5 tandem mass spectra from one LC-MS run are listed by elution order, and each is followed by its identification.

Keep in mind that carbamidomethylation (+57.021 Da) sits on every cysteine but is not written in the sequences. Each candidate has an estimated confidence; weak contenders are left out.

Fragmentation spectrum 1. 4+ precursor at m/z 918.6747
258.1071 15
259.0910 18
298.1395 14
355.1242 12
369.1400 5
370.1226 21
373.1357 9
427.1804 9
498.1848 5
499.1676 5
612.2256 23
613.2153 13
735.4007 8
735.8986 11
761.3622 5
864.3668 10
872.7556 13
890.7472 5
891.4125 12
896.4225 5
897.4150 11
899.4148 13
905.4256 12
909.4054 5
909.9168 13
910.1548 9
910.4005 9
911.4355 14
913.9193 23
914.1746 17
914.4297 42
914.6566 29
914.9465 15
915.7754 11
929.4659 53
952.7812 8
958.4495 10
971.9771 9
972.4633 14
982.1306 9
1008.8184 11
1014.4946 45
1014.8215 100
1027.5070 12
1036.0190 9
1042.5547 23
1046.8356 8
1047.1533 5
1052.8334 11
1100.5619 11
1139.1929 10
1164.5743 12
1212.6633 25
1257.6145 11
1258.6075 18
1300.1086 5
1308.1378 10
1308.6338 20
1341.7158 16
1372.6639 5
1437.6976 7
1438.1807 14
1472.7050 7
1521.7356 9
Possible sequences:
  QEEENPAEETGEEKQDTQEKEGILPERAEEAK via the M+1 peak (confidence 90%)
Theoretical neutral mass: 3669.6766 Da | Explained intensity: 66% | Bond coverage: 15 of 31 | Residues whose order the peaks leave open: Q1-E2, E3-N5, G11-E12, E13-K14, D16-E19, G22-I23, P25-K32
Fragment ions: 1014.82 y27 3+ 13C | 929.47 y8 | 1014.49 y27 3+ | 914.43 parent-NH3 4+ 13C | 1212.66 y11 | 1042.55 y9 | 913.92 parent-H2O 4+ | 612.23 b5-H2O | 370.12 b3-NH3 | 1308.63 y23 2+ 13C | 259.09 internal EE | 914.17 parent-NH3 4+ | 1341.72 y12 | 258.11 b2 | 298.14 internal PAE | 613.22 b5-NH3 | 1164.57 y20 2+ | 355.12 internal EEN-H2O | 1027.51 y18-NH3 2+ | 735.90 y13 2+ 13C | 1257.61 y22 2+ | 958.45 y25 3+ | 1308.14 y23 2+ | 427.18 internal PAEE | 971.98 y17 2+ | 373.14 internal EEN | 982.13 y26 3+ | 1036.02 y18 2+ | 735.40 y13 2+ | 1472.71 y26 2+ | 369.14 b3-H2O | 499.17 b4-NH3 | 1372.66 y24 2+ | 498.18 b4-H2O

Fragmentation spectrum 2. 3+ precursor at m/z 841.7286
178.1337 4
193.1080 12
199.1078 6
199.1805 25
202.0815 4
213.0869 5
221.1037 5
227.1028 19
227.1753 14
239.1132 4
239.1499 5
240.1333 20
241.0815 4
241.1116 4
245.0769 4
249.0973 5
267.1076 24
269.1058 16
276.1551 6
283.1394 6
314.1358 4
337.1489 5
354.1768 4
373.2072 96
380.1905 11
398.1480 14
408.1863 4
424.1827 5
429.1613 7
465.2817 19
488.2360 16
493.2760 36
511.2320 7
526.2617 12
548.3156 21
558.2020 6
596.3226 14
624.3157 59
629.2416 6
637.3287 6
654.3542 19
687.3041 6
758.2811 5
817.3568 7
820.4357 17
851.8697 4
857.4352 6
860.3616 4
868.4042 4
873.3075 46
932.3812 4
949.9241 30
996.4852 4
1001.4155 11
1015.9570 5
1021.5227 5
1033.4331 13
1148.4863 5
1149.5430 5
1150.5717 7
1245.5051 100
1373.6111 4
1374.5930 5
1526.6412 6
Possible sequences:
  ILEHMPVSNQKPDTDEAEDPEK via the M+1 peak (confidence 90%)
Theoretical neutral mass: 2521.1642 Da | Explained intensity: 75% | Bond coverage: 13 of 21 | Residues whose order the peaks leave open: E3-H4, P6-V7, S8-N9, P12-D13, E16-E18, E21-K22
Fragment ions: 1245.51 y11 | 373.21 y3 | 624.32 b5 | 493.28 b4 | 949.92 y17 2+ | 199.18 a2 | 267.11 internal EH | 227.10 internal PE | 465.28 a4 | 654.35 internal PVSNQK | 820.44 b7 | 269.11 internal HM | 488.24 y4 | 227.18 b2 | 398.15 internal EHM | 596.32 a5 | 1033.43 y9 | 526.26 internal PVSNQ | 380.19 internal LEH | 429.16 internal PDTD | 511.23 internal LEHM | 817.36 y7 | 558.20 internal PDTDE | 687.30 y12 2+ | 629.24 internal PDTDEA | 199.11 internal PE-CO | 276.16 y2 | 213.09 internal PD | 249.10 internal EH-H2O | 1021.52 b9 | 851.87 y15 2+ | 239.11 internal EH-CO | 245.08 internal DE | 1373.61 y12 | 241.11 internal HM-CO | 202.08 internal SN | 314.14 internal PDT | 932.38 y8

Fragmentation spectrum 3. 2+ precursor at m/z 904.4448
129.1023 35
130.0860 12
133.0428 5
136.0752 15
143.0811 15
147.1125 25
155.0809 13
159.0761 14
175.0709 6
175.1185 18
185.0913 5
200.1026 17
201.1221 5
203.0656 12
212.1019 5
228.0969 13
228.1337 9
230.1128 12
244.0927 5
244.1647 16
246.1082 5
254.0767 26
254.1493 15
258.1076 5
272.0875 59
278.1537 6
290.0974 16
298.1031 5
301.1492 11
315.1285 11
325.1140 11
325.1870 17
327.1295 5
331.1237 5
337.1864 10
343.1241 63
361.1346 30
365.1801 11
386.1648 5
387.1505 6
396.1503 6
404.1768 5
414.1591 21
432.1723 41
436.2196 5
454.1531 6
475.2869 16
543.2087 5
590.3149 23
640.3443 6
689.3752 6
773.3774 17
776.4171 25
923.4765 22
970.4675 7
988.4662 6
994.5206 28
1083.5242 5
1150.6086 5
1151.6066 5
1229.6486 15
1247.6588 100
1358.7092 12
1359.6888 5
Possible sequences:
  DSSAAQPGVAFSVDNTIK via the M+1 peak (confidence 90%)
Theoretical neutral mass: 1805.8796 Da | Explained intensity: 74% | Bond coverage: 13 of 17 | Residues whose order the peaks leave open: D1-S2, G8-V9, N15-I17
Fragment ions: 1247.66 y12 | 343.12 b4-H2O | 272.09 b3-H2O | 432.17 b5 | 129.10 y1-H2O | 361.13 b4 | 994.52 y9 | 147.11 y1 | 776.42 y7 | 590.31 y5 | 923.48 y8 | 414.16 b5-H2O | 200.10 internal AQ | 325.19 internal PGVA | 290.10 b3 | 475.29 y4 | 254.15 internal PGV | 143.08 internal AA | 1229.65 y12-H2O | 159.08 internal SA | 228.10 internal SSA-H2O | 155.08 internal PG | 130.09 y1-NH3 | 230.11 internal SAA | 203.07 b2 | 228.13 internal GVA | 175.07 a2 | 689.38 y6 | 212.10 internal SAA-H2O | 1151.61 y11 13C | 246.11 internal SSA | 1150.61 y11 | 331.12 internal DNT | 543.21 b6-NH3 | 404.18 a5

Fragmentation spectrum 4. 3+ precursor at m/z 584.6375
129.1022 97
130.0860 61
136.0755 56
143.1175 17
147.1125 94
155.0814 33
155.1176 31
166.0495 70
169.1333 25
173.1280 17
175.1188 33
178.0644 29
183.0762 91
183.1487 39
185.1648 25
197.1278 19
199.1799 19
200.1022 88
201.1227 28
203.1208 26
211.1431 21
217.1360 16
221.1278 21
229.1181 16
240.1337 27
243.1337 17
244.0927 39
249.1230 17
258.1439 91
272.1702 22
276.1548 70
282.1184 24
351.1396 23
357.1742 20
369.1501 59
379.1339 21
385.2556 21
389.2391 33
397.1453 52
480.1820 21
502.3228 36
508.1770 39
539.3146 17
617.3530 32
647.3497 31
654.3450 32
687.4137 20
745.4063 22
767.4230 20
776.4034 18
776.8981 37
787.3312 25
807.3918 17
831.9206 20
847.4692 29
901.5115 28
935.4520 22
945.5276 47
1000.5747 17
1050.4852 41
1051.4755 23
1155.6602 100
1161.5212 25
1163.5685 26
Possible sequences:
  AQDGSHPLSLQDLIEK via the M+1 peak (confidence 90%)
Theoretical neutral mass: 1749.8897 Da | Explained intensity: 48% | Bond coverage: 9 of 15 | Residues whose order the peaks leave open: A1-Q2, D3-H6, P7-L8, S9-L10
Fragment ions: 1155.66 y10 | 129.10 y1-H2O | 147.11 y1 | 258.14 y2-H2O | 183.08 b2-NH3 | 200.10 b2 | 276.15 y2 | 130.09 y1-NH3 | 397.15 internal DGSH | 945.53 y8 | 776.90 y14 2+ 13C | 502.32 y4 | 389.24 y3 | 617.35 y5 | 654.35 internal PLSLQD | 282.12 internal GSH | 745.41 y6 | 357.17 internal LQD | 831.92 y15-NH3 2+ | 776.40 y14 2+ | 539.31 internal PLSLQ

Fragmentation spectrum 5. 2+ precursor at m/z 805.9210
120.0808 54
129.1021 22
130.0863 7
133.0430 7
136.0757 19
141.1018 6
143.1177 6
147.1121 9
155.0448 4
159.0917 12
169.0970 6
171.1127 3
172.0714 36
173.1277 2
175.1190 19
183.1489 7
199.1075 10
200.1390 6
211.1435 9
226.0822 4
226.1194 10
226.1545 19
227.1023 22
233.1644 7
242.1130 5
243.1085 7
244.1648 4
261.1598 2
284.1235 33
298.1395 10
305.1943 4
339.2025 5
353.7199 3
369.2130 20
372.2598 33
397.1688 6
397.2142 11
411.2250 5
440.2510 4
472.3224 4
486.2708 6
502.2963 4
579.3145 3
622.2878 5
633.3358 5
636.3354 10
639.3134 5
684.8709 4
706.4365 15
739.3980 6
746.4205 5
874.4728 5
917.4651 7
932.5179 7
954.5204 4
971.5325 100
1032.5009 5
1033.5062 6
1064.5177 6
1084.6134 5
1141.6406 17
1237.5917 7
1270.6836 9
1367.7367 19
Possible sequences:
  GNAPEGLPQLMEVVR via the M+1 peak (confidence 90%)
Theoretical neutral mass: 1608.8294 Da | Explained intensity: 43% | Bond coverage: 12 of 14 | Residues whose order the peaks leave open: G1-N2
Fragment ions: 971.53 y8 | 172.07 b2 | 284.12 internal PEG | 175.12 y1 | 1367.74 y12 | 1141.64 y10 | 298.14 internal APE | 1270.68 y11 | 243.11 b3 | 1237.59 b12 | 486.27 y8 2+ | 339.20 internal LPQ | 746.42 y6 | 1084.61 y9 | 622.29 b7-NH3 | 633.34 y5 | 874.47 y7 | 639.31 b7 | 502.30 y4 | 155.04 b2-NH3 | 954.52 y8-NH3 | 226.08 b3-NH3

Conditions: Origin (species): Homo sapiens. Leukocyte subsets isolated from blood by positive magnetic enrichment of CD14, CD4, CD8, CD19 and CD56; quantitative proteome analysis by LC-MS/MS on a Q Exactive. Sample details: clinical group: rheumatoid arthritis; material: CD8+ T cells; treatment: tocilizumab; time: 4 months; method: LC-MS/MS Q Exactive. Proteins were subjected to digestion with trypsin. Fragmentation: HCD.